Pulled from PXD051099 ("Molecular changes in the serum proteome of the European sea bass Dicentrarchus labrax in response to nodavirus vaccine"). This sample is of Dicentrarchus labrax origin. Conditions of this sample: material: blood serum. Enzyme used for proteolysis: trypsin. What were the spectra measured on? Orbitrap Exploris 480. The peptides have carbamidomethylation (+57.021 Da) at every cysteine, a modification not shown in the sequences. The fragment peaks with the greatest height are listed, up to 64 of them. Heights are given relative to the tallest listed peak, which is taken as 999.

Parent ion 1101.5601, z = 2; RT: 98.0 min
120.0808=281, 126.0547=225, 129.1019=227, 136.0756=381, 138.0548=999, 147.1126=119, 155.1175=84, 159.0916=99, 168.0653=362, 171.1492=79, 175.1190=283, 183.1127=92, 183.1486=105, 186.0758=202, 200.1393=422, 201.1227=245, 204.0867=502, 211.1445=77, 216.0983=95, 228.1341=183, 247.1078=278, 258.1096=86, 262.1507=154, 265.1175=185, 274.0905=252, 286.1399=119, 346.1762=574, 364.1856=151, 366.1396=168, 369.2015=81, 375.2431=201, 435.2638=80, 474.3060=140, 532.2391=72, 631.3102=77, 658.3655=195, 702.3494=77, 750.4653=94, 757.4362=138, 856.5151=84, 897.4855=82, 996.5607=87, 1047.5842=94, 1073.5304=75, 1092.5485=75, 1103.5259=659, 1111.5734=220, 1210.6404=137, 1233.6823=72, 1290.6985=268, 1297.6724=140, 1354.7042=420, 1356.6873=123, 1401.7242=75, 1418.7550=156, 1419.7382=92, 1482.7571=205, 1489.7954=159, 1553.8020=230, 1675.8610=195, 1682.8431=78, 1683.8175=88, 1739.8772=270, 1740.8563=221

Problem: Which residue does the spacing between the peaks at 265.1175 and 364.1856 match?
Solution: The gap is 99.0681, which matches valine (V), residue mass 99.0684.

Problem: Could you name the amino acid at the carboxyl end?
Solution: Arginine (R).

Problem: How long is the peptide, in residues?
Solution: 20 residues long.

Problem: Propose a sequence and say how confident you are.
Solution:
1) YTVVGEAQGSVDVM(+15.99)YLVLSR (confidence 0.99)

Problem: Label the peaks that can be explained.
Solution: {"y1 +R": 175.1190, "y2 +S": 262.1507, "y4 +VL": 474.3060, "y6 +YL": 750.4653, "y7 +M(+15.99)": 897.4855, "y8 +V": 996.5607, "y9 +D": 1111.5734, "y10 +V": 1210.6404, "y11 +S": 1297.6724, "y12 +G": 1354.7042, "y13 +Q": 1482.7571, "y14 +A": 1553.8020, "y15 +E": 1682.8431, "y16 +G": 1739.8772, "b2 +YT": 265.1175, "b3 +V": 364.1856, "y9-64": 1047.5842, "y11-64": 1233.6823, "y12-64": 1290.6985, "y13-64": 1418.7550, "y14-64": 1489.7954, "y16-64": 1675.8610, "b2-18": 247.1078, "b3-18": 346.1762, "b6-18": 631.3102, "b7-18": 702.3494, "b11-18": 1073.5304, "p-18^2": 1092.5485, "int. GEA": 258.1096, "int. VGE": 286.1399, "Y immonium": 136.0756}